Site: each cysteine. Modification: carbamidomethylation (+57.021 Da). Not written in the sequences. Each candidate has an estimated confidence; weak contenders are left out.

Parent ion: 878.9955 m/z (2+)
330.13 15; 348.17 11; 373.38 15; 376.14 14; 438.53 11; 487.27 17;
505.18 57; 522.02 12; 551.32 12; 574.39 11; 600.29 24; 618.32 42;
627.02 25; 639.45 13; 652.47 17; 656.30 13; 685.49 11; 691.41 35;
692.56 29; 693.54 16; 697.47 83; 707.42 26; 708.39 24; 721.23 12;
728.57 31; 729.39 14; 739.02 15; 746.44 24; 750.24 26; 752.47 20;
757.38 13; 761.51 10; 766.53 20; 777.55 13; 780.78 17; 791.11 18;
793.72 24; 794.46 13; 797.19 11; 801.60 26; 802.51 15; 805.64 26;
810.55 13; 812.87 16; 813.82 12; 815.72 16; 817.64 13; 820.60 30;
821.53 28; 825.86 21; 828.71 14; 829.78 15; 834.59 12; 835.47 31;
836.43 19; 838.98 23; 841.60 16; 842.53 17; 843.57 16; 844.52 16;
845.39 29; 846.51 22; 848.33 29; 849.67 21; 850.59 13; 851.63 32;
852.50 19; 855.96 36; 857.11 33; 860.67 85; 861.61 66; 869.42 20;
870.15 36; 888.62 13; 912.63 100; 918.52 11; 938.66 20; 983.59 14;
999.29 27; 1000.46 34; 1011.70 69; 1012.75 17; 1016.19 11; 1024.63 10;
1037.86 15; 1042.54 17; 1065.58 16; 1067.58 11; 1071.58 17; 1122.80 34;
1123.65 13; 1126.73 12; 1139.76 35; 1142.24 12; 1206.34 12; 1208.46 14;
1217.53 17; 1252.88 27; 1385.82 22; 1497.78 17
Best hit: [Delta:H(2)C(2)]-EGYELQVSKPQVIIK
Conf.: 0.90
Monoisotopic mass: 1755.9771 Da
Precursor error: -0.4 ppm
Share of listed intensity explained: 32%
Bonds covered: 9 of 14
Protein match: Large ribosomal subunit assembly factor BipA (bipA, A0A0H3KC48)
Protein positions: 379-393
Precursor neutral mass: 1755.976 Da
Residues the ladder does not order: G2-Y3, S8-K9, P10-V12, I14-K15
Annotation: y_8 (912.63) | y_6 (697.47) | y_9 (1011.70) | b_4 (505.18) | b_5 (618.32) | precursor-H2O++ (870.15) | y_12++ (691.41) | y_10 (1139.76) | b_7 (845.39) | y_11 (1252.88) | y_14++ (801.60) | y_11++ (627.02) | b_5-H2O (600.29) | b_6 (746.44) | b_9-H2O (1042.54) | b_13 (1497.78) | y_9 isotope (1012.75) | b_4-H2O (487.27) | y_3 (373.38) | b_3 (376.14) | a_3 (348.17)

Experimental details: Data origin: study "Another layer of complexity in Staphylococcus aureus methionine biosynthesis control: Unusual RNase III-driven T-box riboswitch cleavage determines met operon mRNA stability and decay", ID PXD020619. The sample originates from Staphylococcus aureus subsp. aureus str. Newman. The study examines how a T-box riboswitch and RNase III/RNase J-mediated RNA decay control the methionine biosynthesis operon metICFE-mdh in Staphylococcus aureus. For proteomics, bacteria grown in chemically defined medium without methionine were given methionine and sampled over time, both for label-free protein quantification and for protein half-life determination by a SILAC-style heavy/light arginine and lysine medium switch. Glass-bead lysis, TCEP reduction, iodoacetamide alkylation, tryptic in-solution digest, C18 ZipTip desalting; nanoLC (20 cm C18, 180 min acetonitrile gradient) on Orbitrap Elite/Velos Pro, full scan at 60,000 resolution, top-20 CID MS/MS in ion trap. The proteins had been digested by trypsin. Fragmentation | CID. Fragment m/z values are accurate only to about 0.5.